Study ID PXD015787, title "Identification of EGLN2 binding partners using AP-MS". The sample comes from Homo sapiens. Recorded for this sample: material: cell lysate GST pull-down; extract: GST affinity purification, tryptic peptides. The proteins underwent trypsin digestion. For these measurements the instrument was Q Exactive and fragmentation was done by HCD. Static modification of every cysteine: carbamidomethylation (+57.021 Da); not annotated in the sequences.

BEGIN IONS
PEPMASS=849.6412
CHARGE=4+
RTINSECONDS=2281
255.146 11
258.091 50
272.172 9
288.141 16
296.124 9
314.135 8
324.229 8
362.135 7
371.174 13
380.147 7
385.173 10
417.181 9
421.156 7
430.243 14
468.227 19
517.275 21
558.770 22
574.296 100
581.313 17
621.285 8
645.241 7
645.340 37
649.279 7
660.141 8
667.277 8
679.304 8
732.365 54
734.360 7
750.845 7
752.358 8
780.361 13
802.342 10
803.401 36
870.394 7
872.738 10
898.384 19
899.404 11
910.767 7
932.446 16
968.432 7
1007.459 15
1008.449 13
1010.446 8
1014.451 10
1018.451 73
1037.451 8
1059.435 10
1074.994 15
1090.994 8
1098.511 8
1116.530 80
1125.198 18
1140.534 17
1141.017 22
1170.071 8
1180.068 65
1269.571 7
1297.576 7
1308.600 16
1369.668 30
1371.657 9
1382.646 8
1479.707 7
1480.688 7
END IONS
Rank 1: not identified